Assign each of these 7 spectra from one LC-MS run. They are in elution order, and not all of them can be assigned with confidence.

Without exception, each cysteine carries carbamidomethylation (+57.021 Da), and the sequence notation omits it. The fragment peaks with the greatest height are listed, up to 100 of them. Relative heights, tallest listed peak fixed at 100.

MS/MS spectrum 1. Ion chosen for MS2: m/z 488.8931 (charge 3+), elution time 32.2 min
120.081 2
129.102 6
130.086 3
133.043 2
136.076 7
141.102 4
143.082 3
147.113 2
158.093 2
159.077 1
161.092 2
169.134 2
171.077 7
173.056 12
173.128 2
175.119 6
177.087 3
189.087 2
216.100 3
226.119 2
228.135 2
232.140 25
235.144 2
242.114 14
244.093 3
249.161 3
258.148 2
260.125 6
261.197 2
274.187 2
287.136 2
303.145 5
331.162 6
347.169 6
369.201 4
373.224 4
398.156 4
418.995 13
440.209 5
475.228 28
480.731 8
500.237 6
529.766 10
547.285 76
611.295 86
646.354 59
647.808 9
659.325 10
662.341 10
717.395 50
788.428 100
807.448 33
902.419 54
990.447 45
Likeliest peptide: DGAYRPVCAQDGR
Confidence: 0.99
Modified residues: only the fixed ones; Molecular formula: C59H93N21O21S; Theoretical neutral mass: 1463.6576 Da; Observed mass: 1463.657 Da
Annotation: 611.295 -> y10^2 | 902.419 -> y8 | 990.447 -> b9 | 475.228 -> y4 | 232.140 -> y2 | 173.056 -> b2 | 529.766 -> y9^2 | 136.076 -> immonium Y | 175.119 -> y1 | 347.169 -> y3 | 216.100 -> a3 | 244.093 -> b3 | 158.093 -> y1-NH3 | 133.043 -> immonium C(cam)

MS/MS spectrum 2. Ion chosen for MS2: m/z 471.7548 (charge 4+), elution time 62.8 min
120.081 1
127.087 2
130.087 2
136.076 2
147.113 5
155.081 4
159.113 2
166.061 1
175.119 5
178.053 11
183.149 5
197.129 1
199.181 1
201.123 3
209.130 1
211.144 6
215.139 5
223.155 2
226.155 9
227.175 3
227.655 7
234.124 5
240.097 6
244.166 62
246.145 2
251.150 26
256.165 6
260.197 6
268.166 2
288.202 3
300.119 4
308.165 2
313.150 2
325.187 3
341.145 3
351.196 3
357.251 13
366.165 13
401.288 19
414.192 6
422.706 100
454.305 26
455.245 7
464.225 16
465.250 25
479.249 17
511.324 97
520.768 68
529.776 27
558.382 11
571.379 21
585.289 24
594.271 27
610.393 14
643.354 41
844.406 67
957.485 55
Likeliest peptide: LHINHNN[Deamidated]LTESVGPLPK
Confidence: 0.55
Alternatives: LHIN[Deamidated]HNNLTESVGPLPK (confidence 0.25); LHINHN[Deamidated]NLTESVGPLPK (confidence 0.20)
Localization is not certain.
Observed mass: 1882.990 Da
Annotation, taking the likeliest candidate: 422.706 -> b7^2 | 511.324 -> y5 | 520.768 -> b9-H2O^2 | 844.406 -> b7 | 244.166 -> y2 | 957.485 -> b8 | 529.776 -> b9^2 | 454.305 -> y4 | 251.150 -> b2 | 585.289 -> b10-H2O^2 | 479.249 -> b8^2 | 610.393 -> y6 | 357.251 -> y3 | 226.155 -> y2-H2O | 227.655 -> y4^2 | 211.144 -> int. PL | 414.192 -> b7-NH3^2 | 256.165 -> y5^2 | 147.113 -> y1 | 183.149 -> int. PL-CO | 215.139 -> int. LT | 155.081 -> int. GP | 223.155 -> a2 | 130.087 -> y1-NH3 | 127.087 -> int. GP-CO | 268.166 -> int. GPL | 197.129 -> int. LT-H2O

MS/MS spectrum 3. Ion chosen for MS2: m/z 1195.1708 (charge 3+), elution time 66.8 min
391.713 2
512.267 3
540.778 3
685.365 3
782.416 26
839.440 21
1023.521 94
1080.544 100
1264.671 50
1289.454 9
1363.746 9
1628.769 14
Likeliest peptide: DDESCPDLPHSCSCSETNEVALGP[Oxidation]AGPP[Oxidation]GGP[Oxidation]GLR
Confidence: 0.35
Observed mass: 3582.491 Da
Annotation: 1080.544 -> y12 | 1023.521 -> y11 | 1264.671 -> y14 | 782.416 -> y8 | 839.440 -> y9 | 1363.746 -> y15 | 512.267 -> y11^2 | 685.365 -> y7 | 540.778 -> y12^2 | 391.713 -> y8^2

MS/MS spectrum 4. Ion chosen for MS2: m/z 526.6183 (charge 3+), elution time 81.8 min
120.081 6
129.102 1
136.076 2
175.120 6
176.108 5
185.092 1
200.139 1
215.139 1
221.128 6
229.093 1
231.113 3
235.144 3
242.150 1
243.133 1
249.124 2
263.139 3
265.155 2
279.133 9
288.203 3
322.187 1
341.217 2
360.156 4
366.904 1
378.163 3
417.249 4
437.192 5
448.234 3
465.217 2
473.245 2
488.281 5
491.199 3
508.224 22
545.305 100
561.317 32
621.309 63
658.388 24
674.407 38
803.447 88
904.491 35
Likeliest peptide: [Carbamyl]-NAAHALPTTLGALER
Confidence: 0.85
Modified residues: carbamylation on the N-terminus; Molecular formula: C67H112N22O22; Theoretical neutral mass: 1576.8322 Da; Observed mass: 1576.833 Da
Annotation: 545.305 -> y5 | 621.309 -> b6 | 658.388 -> y6 | 508.224 -> b5 | 175.120 -> y1 | 488.281 -> y4 | 437.192 -> b4 | 417.249 -> y3 | 491.199 -> b5-NH3 | 215.139 -> int. TL | 322.187 -> int. HAL | 229.093 -> b2 | 242.150 -> int. LGA | 243.133 -> int. LE

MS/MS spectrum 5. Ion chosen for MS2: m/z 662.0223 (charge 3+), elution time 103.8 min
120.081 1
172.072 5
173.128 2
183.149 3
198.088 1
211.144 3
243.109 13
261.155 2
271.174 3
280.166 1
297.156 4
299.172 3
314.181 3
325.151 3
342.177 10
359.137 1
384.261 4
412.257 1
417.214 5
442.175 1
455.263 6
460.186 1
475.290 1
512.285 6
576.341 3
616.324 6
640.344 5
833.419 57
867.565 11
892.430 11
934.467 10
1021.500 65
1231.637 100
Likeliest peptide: [Carbamyl]-QAVLGAGLPISTPCTTINK
Confidence: 0.90
Modified residues: carbamylation on the N-terminus; Molecular formula: C85H146N24O28S; Theoretical neutral mass: 1983.0459 Da; Observed mass: 1983.045 Da
Annotation: 1231.637 -> y11 | 1021.500 -> y9 | 833.419 -> y7 | 243.109 -> b2 | 342.177 -> b3 | 934.467 -> y8 | 616.324 -> y11^2 | 455.263 -> b4 | 512.285 -> b5 | 417.214 -> y7^2 | 172.072 -> b1 | 640.344 -> b7 | 183.149 -> int. LP-CO | 314.181 -> a3 | 576.341 -> y5 | 211.144 -> int. LP | 325.151 -> b3-NH3 | 299.172 -> int. LGAG | 261.155 -> y2 | 359.137 -> int. TPC | 460.186 -> int. TPCT | 475.290 -> y4

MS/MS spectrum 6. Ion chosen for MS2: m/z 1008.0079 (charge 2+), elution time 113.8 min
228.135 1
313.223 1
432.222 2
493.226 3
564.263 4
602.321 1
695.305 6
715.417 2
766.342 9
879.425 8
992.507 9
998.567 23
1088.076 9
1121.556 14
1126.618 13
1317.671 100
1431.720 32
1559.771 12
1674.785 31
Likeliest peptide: AVGIDGANPVELLAMAGSSDK
Confidence: 0.99
Modified residues: none; Molecular formula: C85H143N23O31S; Theoretical neutral mass: 2014.0041 Da; Observed mass: 2014.001 Da
Annotation: 1317.671 -> y13 | 1431.720 -> y14 | 1674.785 -> y17 | 1121.556 -> y11 | 1559.771 -> y16 | 766.342 -> y8 | 992.507 -> y10 | 879.425 -> y9 | 695.305 -> y7 | 564.263 -> y6 | 493.226 -> y5 | 228.135 -> b3

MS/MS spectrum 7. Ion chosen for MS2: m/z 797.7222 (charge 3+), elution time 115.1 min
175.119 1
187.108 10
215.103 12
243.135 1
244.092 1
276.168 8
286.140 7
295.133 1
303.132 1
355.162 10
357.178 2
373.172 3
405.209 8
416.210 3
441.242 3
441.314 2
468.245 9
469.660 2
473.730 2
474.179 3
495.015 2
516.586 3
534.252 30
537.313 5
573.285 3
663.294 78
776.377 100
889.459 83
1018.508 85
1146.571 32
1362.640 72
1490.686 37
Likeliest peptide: DVASLSSQLQDTQELLQ[Deamidated]EETR
Confidence: 0.99
Modified residues: deamidation on Q17; Molecular formula: C98H163N27O42; Theoretical neutral mass: 2390.1449 Da; Observed mass: 2390.145 Da
Annotation: 776.377 -> y6 | 1018.508 -> y8 | 889.459 -> y7 | 663.294 -> y5 | 1362.640 -> y11 | 1490.686 -> y12 | 1146.571 -> y9 | 534.252 -> y4 | 215.103 -> b2 | 355.162 -> b4-H2O | 187.108 -> a2 | 468.245 -> b5-H2O | 405.209 -> y3 | 276.168 -> y2 | 286.140 -> b3 | 573.285 -> b6 | 373.172 -> b4 | 357.178 -> int. LQD | 303.132 -> int. SSQ | 243.135 -> int. EL | 175.119 -> y1 | 244.092 -> int. QD

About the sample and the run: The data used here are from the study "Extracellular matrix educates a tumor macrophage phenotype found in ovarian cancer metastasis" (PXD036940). Sample from Homo sapiens. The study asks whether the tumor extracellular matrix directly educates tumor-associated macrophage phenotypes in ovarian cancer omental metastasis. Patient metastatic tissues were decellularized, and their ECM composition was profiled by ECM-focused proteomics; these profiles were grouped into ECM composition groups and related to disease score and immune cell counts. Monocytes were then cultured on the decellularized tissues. Sample details: clinical group: ovarian cancer metastasis; extract: ECM enrichment, urea solubilization, trypsin digest. Proteins were cut into peptides with trypsin. Instrument = Q Exactive.